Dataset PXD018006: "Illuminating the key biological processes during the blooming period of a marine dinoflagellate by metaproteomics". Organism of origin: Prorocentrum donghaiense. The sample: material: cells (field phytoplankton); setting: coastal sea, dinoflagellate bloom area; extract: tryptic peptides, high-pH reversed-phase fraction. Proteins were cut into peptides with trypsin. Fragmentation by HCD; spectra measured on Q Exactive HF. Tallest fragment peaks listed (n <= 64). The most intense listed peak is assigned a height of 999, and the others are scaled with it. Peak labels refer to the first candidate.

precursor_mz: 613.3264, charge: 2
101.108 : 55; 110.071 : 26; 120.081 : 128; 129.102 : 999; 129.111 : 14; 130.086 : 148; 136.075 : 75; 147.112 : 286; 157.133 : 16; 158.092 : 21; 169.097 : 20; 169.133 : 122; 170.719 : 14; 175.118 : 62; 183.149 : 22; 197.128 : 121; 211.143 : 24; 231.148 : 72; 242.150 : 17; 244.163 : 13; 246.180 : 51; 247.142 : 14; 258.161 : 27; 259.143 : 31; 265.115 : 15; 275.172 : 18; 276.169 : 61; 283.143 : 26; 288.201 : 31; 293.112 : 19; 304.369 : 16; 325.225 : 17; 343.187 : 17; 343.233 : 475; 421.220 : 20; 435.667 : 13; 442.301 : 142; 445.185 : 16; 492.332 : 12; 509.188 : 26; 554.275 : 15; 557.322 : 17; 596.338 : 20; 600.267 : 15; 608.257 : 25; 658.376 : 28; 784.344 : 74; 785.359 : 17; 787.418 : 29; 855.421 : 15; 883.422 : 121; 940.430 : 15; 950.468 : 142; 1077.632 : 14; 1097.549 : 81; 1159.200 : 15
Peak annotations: 147.11 y1 +K; 246.18 y2 +V; 343.23 y3 +P; 442.30 y4 +V; 557.32 y5 +D; 658.38 y6 +T; 787.42 y7 +E; 1097.55 y9 +FY; 276.17 b2 +KF; 784.34 b6; 883.42 b7 +V; 129.10 y1-H2O; 130.09 y1-NH3; 325.23 y3-H2O; 258.16 b2-H2O; 259.14 b2-NH3; 421.22 b3-H2O; 101.11 a1; 855.42 a7; 169.13 int(VP-CO); 197.13 int(VP); 265.12 int(YE-CO); 293.11 int(YE); 509.19 int(YETD); 120.08 immonium F; 136.08 immonium Y
Best candidate: KFYETDVPVK
Probability correct: 99%
Modifications: none; Calculated monoisotopic mass: 1224.6390 Da; Precursor mass error: -0.6 ppm; Matched intensity: 81%; Bonds covered: 9 of 9; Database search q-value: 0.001